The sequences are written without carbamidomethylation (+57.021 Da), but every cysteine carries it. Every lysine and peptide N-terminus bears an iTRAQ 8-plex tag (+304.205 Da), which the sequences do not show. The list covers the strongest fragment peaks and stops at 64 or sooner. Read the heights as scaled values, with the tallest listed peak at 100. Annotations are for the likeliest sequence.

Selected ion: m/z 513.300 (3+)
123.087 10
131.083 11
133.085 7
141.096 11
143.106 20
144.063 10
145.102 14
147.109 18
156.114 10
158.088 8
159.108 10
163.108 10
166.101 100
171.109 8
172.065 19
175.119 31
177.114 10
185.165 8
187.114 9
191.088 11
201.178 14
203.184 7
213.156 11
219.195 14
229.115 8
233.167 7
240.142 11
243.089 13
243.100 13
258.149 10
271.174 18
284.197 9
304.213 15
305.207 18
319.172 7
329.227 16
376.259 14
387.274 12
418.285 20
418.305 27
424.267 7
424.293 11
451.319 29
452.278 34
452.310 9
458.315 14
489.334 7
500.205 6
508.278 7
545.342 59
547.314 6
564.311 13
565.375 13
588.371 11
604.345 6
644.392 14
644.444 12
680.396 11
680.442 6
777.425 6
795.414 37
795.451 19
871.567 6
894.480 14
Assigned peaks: {"y1 +R": 175.119, "y3 +VL": 387.274, "y4 +A": 458.315, "y5 +S": 545.342, "b1 +F": 452.278, "b2 +I": 565.375, "b3 +D": 680.396, "b4 +D": 795.414, "b5 +V": 894.480, "y2-NH3": 271.174, "a1": 424.293, "int. AVL": 284.197}
Possible sequences:
1. FIDDVVSAVLR | confident
Elemental formula: C63[13C]7H116N17[15N]O20
Theoretical neutral mass: 1536.8818 Da
Matched intensity: 27%
Protein: Prenylcysteine lyase domain-containing protein (PCYOX1L, A0ABI7Z954)
Residues: 204-214
Protein's organism: Felis catus
Measured neutral mass: 1536.878 Da

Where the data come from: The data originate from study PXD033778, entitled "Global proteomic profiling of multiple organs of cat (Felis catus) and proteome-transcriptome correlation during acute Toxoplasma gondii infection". Species of origin: Felis catus. Digested with trypsin. The mass spectrometer used for acquisition was TripleTOF 5600.